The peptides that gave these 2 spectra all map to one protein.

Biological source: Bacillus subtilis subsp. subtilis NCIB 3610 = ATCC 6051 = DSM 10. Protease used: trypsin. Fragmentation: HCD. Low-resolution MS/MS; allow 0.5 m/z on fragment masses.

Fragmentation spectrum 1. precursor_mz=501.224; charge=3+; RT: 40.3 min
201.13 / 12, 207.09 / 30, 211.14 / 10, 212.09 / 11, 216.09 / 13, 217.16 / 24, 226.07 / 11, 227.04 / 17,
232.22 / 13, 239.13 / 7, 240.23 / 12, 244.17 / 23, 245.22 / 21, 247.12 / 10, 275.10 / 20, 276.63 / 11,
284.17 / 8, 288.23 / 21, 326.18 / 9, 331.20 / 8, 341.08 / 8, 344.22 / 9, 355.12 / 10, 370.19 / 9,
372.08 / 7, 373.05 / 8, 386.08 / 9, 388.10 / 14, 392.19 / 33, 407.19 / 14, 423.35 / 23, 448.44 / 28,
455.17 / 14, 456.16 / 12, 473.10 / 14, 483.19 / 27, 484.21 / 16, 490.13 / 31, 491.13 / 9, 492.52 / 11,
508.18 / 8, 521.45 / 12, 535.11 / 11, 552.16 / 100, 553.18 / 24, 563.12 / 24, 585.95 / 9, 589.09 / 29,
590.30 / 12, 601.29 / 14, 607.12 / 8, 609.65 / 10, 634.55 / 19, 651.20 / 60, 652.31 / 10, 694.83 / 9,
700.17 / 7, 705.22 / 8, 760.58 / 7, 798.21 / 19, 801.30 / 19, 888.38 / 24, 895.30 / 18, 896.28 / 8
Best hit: NEYTVPFVC(+57.02)GC(+57.02)R
Conf.: 99%
Fragment assignments: 392.19 y3, 552.16 y4, 651.20 y5, 798.21 y6, 895.30 y7, 448.44 y7 2+, 244.17 b2, 407.19 b3, 508.18 b4, 607.12 b5, 226.07 b2-H2O, 227.04 b2-NH3, 490.13 b4-H2O, 216.09 a2, 491.13 b4-H2O M+1, 553.18 y4 M+1, 652.31 y5 M+1, 896.28 y7 M+1

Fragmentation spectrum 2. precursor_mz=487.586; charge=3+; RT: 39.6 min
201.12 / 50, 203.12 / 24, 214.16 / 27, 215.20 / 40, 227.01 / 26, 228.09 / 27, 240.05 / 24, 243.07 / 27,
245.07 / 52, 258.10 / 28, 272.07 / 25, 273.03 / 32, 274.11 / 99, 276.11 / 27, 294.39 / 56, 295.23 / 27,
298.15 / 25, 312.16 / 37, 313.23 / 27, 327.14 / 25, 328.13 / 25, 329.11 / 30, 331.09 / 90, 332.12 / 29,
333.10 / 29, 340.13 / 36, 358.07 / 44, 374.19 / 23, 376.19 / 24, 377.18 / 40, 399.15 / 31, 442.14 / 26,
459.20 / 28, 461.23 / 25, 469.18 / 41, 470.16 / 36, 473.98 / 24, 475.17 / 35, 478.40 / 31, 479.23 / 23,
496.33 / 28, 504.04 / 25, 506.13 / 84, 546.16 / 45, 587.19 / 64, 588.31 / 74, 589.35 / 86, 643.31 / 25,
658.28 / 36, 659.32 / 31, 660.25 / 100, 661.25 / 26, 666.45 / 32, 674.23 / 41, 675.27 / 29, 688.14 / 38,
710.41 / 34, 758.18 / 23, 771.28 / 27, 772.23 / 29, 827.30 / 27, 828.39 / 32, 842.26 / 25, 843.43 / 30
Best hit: GGVIM(+15.99)DVINAEQAK
Conf.: 99%
Fragment assignments: 475.17 y4, 546.16 y5, 660.25 y6, 674.23 y12 2+, 214.16 b3, 327.14 b4, 473.98 b5, 589.35 b6, 688.14 b7, 658.28 b13 2+, 328.13 y3-H2O, 643.31 y6-NH3, 661.25 y6 M+1

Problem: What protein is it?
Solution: Pyridoxal 5'-phosphate synthase subunit PdxS (pdxS, P37527).

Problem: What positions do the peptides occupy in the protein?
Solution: GGVIMDVINAEQAK (19-32), NEYTVPFVCGCR (119-130).

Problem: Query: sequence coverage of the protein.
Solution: Coverage = 26/294 residues = 9%.